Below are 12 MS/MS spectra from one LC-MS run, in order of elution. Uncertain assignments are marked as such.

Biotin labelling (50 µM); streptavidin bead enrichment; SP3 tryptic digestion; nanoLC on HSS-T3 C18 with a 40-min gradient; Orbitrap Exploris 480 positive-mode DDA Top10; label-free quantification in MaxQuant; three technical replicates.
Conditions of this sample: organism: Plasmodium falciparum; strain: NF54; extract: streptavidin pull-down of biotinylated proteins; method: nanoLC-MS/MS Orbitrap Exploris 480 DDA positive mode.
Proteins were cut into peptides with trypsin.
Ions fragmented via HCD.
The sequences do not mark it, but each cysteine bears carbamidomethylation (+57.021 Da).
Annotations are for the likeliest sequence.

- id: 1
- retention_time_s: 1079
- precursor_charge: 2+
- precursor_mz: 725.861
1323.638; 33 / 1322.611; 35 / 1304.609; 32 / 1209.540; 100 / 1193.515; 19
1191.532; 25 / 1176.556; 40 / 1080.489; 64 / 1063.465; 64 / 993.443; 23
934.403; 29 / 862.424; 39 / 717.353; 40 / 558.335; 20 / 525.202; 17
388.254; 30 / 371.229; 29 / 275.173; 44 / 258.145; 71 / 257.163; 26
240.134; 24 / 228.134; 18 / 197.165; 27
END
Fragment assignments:
* 1209.54 = y10
* 258.15 = y2-NH3
* 1080.49 = y9
* 1063.47 = b9
* 275.17 = y2
* 717.35 = parent-NH3²⁺
* 1176.56 = b10
* 862.42 = y7
* 1322.61 = y11
* 1304.61 = b11
* 388.25 = y3
* 371.23 = b3
* 934.40 = b8
* 257.16 = y2-H2O
* 1191.53 = y10-H2O
* 993.44 = y8
Call: KIESMSEEEIQK
Posterior probability: 99%
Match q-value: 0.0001; Observed mass: 1449.707 Da

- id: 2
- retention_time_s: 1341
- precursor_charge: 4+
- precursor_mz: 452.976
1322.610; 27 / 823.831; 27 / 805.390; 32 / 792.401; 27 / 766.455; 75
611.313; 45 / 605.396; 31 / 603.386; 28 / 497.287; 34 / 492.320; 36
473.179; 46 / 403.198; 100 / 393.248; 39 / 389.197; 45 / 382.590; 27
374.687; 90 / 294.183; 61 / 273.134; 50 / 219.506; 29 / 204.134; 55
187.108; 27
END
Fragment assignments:
* 294.18 = y2
* 473.18 = b4
* 393.25 = y3
* 492.32 = y4
* 497.29 = y8²⁺
* 605.40 = y5
Call: TPCNVEDNHHIVVFK
Posterior probability: 90%
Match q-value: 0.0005; Observed mass: 1807.875 Da

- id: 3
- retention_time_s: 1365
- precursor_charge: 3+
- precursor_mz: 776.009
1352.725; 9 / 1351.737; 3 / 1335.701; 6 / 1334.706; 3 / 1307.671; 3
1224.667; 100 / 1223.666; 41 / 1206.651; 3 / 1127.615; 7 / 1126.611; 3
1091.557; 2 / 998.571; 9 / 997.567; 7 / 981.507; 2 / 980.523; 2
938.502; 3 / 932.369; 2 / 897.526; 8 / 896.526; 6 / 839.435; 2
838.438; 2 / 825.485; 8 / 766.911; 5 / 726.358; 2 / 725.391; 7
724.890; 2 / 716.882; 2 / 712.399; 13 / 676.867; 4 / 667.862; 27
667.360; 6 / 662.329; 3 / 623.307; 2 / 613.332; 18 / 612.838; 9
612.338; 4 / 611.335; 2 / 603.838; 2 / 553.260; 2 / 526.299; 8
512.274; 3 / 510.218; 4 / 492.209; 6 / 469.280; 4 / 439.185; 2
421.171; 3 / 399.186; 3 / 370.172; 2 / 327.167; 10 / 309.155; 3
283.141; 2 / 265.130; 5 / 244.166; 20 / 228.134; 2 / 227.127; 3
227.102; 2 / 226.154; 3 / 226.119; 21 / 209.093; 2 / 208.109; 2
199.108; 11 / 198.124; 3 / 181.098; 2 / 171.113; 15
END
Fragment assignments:
* 932.37 = y8
* 228.13 = b2
Call: LNNMNTNHIENVGDDYYGDK
Posterior probability: 60%
Observed mass: 2325.005 Da
Another precursor seems to contribute: TPQPETAIVSGPQPK, 2+, precursor 775.42. Ions: b2 199.11, y2 244.17, b3 327.17, y4 469.28, y5 526.30, b5 553.26, y6 613.33, y7 712.40, y8 825.49, y9 896.53, y10 997.57, y11 1126.61, y12 1223.67

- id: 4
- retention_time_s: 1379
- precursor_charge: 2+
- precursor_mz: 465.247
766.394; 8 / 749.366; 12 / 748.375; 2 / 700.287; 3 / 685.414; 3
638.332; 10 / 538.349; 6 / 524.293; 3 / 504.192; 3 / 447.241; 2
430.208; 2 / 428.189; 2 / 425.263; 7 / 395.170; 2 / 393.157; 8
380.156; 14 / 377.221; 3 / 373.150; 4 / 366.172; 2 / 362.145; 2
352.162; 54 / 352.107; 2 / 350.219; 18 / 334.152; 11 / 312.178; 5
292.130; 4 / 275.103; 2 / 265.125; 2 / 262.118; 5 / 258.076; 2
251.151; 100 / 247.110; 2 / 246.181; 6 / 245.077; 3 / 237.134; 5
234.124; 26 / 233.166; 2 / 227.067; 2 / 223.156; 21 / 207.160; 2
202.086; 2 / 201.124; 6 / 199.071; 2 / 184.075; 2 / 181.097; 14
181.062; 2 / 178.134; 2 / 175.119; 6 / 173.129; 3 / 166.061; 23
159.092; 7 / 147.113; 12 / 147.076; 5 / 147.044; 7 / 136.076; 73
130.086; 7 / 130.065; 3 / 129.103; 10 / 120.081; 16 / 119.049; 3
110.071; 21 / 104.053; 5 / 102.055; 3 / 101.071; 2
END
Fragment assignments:
* 110.07 = H immonium
* 120.08 = F immonium
* 425.26 = y3
* 175.12 = y1
* 538.35 = y4
* 312.18 = y2
* 245.08 = b2
* 685.41 = y5
* 102.06 = a1
* 227.07 = b2-H2O
Call: EDFLIHR
Posterior probability: 90%
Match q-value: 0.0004; Observed mass: 928.479 Da

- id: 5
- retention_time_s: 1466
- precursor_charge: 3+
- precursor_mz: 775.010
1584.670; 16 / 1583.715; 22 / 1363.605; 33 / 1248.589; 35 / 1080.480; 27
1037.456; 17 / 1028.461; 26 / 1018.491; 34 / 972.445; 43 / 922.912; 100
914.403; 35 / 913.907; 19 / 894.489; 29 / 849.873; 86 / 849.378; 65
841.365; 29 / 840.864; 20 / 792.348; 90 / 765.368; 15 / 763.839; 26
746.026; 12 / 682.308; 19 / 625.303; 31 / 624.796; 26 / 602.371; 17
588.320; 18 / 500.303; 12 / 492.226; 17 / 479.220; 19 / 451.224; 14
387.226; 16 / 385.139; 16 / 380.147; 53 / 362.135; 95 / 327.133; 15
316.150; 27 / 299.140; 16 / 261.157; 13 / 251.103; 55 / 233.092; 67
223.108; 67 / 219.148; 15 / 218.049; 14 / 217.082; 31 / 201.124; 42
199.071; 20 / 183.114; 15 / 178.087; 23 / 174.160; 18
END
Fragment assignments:
* 922.91 = y15²⁺
* 362.14 = b3-H2O
* 792.35 = y13²⁺
* 849.87 = y14²⁺ M+1
* 233.09 = b2-H2O
* 223.11 = a2
* 849.38 = y14²⁺
* 251.10 = b2
* 380.15 = b3
* 972.45 = y16²⁺
* 914.40 = y15-NH3²⁺
* 1248.59 = y10
* 1018.49 = y8
* 1363.61 = y11
* 217.08 = SE internal
* 625.30 = y10²⁺ M+1
* 841.37 = y14-NH3²⁺ M+1
* 1080.48 = y18²⁺
* 316.15 = SEV internal
* 624.80 = y10²⁺
* 1028.46 = y17-NH3²⁺
* 763.84 = y12²⁺
* 1583.72 = y13
* 199.07 = SE-H2O internal
* 840.86 = y14-NH3²⁺
* 682.31 = y11²⁺
* 913.91 = y15-H2O²⁺
* 479.22 = b4
* 588.32 = y5
Call: YSEVFNGYDTECNRPCAIK
Posterior probability: 99%
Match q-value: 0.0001; Observed mass: 2322.008 Da

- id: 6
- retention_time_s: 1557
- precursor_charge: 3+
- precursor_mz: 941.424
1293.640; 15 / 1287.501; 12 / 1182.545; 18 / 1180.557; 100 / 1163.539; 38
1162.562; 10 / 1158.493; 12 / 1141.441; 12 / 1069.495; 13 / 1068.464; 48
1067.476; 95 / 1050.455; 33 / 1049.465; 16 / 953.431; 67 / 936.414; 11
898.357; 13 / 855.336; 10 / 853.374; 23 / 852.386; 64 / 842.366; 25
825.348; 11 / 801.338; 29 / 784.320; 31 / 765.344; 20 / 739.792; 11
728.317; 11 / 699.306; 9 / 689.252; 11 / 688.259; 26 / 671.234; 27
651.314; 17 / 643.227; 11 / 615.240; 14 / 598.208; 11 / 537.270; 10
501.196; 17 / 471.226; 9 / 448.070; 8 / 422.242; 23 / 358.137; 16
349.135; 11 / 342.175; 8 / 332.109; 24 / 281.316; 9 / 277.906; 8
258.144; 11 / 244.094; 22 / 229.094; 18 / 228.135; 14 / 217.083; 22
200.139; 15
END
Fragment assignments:
* 1180.56 = y10
* 1067.48 = y9
* 953.43 = y8
* 852.39 = y7
* 1163.54 = y10-NH3
* 1050.46 = y9-NH3
* 784.32 = b7-NH3
* 801.34 = b7
* 671.23 = b6-NH3
* 688.26 = b6
* 332.11 = b3
* 422.24 = y3
* 244.09 = DQ internal
* 217.08 = b2
* 765.34 = y6
* 229.09 = NN internal
* 651.31 = y5
* 501.20 = NEQE internal
* 1049.47 = y9-H2O
* 358.14 = DQN internal
* 200.14 = NI-CO internal
* 1293.64 = y11
* 228.14 = NI internal
* 898.36 = b8-NH3
* 1141.44 = b10-NH3
* 936.41 = y8-NH3
* 258.14 = y2-NH3
* 537.27 = y4
* 1162.56 = y10-H2O
* 342.18 = NNI internal
Call: SEDQNNINNEQENILNTSNNDFQK
Posterior probability: 99%
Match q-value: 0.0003; Observed mass: 2821.250 Da

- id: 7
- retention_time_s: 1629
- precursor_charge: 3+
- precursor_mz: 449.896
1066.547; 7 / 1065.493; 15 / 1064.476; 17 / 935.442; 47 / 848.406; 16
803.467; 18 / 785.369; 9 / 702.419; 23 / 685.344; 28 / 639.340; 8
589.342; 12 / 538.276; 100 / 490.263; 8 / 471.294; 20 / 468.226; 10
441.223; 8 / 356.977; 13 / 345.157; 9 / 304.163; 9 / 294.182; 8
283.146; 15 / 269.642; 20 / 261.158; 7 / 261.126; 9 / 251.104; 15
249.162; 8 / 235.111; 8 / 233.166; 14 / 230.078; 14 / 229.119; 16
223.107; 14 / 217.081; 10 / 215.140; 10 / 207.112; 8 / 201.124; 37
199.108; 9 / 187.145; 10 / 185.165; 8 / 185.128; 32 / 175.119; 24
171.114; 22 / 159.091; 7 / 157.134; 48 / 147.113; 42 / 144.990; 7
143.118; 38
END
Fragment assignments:
* 538.28 = y4
* 157.13 = a2
* 935.44 = y7
* 143.12 = AV-CO internal
* 201.12 = VE-CO internal
* 185.13 = b2
* 685.34 = y5
* 175.12 = y1
* 171.11 = AV internal
* 269.64 = y4²⁺
* 1064.48 = y8
* 229.12 = VE internal
* 848.41 = y6
* 251.10 = SY internal
* 223.11 = SY-CO internal
* 217.08 = ES internal
* 468.23 = y7²⁺
* 261.13 = y4-NH3²⁺
* 304.16 = y2
* 441.22 = y3
Call: LAVESYFPHER
Posterior probability: 99%
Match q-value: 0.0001; Observed mass: 1346.666 Da

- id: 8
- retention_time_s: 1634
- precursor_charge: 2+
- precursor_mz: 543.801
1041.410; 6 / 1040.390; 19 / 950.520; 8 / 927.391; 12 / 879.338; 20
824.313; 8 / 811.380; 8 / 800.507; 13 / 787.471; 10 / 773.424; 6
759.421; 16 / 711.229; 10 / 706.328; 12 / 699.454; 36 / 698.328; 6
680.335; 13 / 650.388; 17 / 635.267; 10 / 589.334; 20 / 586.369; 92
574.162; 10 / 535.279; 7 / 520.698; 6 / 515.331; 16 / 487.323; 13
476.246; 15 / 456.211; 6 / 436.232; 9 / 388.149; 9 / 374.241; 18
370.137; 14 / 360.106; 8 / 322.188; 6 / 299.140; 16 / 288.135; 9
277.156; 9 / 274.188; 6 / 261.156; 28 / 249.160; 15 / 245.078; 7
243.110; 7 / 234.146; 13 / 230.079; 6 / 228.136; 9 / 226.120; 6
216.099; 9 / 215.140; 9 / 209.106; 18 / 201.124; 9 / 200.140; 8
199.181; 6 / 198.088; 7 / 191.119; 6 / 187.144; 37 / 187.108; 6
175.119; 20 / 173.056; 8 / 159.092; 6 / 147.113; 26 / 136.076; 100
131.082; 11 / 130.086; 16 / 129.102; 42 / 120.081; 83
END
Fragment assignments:
* 586.37 = y5
* 699.45 = y6
* 175.12 = y1
* 515.33 = y4
* 370.14 = b4-H2O
* 800.51 = y7
* 388.15 = b4
* 173.06 = b2
* 274.19 = y2
Call: GDNTIAQLVR
Posterior probability: 99%
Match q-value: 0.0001; Observed mass: 1085.587 Da
Another precursor seems to contribute: KEDFDEDVYIINK, 3+, precursor 543.27. Ions: y1 147.11, y2 261.16, y3 374.24, y4 487.32, b5 635.27, y5 650.39, b7 879.34

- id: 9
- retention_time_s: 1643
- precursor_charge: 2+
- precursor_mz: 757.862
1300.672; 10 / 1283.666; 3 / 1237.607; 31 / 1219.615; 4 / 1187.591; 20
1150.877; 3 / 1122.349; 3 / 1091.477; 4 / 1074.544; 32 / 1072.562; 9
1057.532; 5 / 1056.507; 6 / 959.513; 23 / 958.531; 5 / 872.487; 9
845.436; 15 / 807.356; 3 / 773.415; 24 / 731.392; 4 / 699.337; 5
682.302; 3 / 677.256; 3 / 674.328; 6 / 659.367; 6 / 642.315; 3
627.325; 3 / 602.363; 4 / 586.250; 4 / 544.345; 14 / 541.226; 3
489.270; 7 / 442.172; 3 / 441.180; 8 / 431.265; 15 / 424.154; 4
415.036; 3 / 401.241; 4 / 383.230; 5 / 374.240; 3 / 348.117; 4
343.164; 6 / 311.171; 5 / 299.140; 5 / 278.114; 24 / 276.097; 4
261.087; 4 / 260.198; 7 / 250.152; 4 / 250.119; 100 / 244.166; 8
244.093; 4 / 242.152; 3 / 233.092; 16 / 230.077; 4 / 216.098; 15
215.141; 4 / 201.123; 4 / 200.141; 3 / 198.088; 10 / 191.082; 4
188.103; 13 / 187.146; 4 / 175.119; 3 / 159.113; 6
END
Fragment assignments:
* 250.12 = a2
* 1074.54 = y10
* 1237.61 = y11
* 278.11 = b2
* 773.42 = y7
* 959.51 = y9
* 431.27 = y4
* 544.35 = y5
* 872.49 = y8
* 441.18 = b3
* 260.20 = y2
* 343.16 = NDL internal
* 659.37 = y6
* 230.08 = ND internal
* 261.09 = b2-NH3
* 424.15 = b3-NH3
* 374.24 = y3
Call: NYYDSVNDLGNIK
Posterior probability: 99%
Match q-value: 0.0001; Observed mass: 1513.709 Da
Another precursor seems to contribute: NTIDNINEINDIK, 2+, precursor 758.39. Ions: b2 216.10, y4 489.27, y6 731.39, y7 845.44, y9 1072.56, y10 1187.59, y11 1300.67

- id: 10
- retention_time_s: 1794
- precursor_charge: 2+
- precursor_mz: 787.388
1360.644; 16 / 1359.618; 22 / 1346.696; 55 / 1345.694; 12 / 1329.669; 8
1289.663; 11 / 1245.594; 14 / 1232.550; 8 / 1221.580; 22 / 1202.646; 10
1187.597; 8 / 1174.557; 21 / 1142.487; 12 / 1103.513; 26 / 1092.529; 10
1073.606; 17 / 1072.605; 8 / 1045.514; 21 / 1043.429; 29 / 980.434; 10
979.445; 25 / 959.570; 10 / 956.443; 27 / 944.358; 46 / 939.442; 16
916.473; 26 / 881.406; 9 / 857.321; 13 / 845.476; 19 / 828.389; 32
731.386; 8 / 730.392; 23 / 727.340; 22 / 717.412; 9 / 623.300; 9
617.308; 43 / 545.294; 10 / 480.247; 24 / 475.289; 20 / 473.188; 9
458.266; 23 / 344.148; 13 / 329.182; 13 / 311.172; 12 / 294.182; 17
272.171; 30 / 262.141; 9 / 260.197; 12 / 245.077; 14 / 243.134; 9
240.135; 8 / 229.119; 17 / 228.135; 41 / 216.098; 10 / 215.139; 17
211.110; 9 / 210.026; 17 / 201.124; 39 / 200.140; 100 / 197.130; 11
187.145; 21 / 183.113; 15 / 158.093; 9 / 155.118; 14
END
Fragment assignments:
* 617.31 = y5
* 916.47 = y7
* 480.25 = y4
* 730.39 = y6
* 187.15 = a2
* 1045.51 = y8
* 1174.56 = y9
* 294.18 = y2
* 215.14 = b2
* 1245.59 = y10
* 329.18 = b3
* 311.17 = b3-H2O
* 197.13 = b2-H2O
* 623.30 = y10²⁺
Call: LTNAEEWIHGEFK
Posterior probability: 99%
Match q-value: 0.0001; Observed mass: 1572.761 Da
Another precursor seems to contribute: NLGSENLQELSQIK, 2+, precursor 786.92. Ions: b2 228.14, y2 260.20, y4 475.29, y6 717.41, y7 845.48, y9 1072.61, y12 1345.69

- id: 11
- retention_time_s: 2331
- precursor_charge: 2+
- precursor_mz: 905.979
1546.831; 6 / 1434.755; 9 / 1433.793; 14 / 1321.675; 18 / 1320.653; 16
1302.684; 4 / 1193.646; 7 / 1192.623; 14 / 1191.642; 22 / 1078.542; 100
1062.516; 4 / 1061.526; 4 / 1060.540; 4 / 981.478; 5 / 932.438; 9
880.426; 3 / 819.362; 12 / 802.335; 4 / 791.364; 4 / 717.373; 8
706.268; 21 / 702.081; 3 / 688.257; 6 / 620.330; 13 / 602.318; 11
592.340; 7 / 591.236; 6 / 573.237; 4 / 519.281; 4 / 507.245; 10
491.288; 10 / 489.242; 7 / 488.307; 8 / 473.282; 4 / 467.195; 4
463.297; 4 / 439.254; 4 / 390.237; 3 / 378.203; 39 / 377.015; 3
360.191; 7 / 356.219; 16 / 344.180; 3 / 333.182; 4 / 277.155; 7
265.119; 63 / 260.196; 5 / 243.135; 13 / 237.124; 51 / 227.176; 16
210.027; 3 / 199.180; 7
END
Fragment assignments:
* 1078.54 = y9
* 265.12 = b2
* 237.12 = a2
* 378.20 = b3
* 1191.64 = y10
* 706.27 = PTYNDD internal
* 356.22 = ILE internal
* 1320.65 = y11
* 227.18 = IL internal
* 620.33 = b5
* 243.14 = LE internal
* 602.32 = b5-H2O
* 491.29 = b4
* 717.37 = y6
* 488.31 = y4
* 277.16 = YI internal
* 199.18 = IL-CO internal
* 360.19 = b3-H2O
* 591.24 = PTYND internal
* 1546.83 = y13
* 981.48 = y8
* 260.20 = y2
* 1061.53 = y9-NH3
* 519.28 = YILE internal
* 1060.54 = y9-H2O
* 473.28 = b4-H2O
* 880.43 = y7
* 390.24 = YIL internal
Call: TYILELPTYNDDIIK
Posterior probability: 99%
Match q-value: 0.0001; Observed mass: 1809.943 Da

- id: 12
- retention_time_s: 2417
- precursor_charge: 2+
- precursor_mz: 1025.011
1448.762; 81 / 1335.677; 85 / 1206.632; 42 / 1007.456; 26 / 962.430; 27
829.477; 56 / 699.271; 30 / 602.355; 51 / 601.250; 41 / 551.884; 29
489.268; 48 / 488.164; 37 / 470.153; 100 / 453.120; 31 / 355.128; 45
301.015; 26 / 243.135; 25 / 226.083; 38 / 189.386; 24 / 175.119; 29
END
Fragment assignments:
* 470.15 = b4-H2O
* 1335.68 = y11
* 1448.76 = y12
* 829.48 = y7
* 602.36 = y5
* 489.27 = y4
* 355.13 = b3-H2O
* 1206.63 = y10
* 601.25 = b5
* 226.08 = b2-H2O
* 488.16 = b4
* 243.14 = IE internal
Call: ENEDIIEYDVNIINDIK
Posterior probability: 90%
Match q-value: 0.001; Observed mass: 2048.007 Da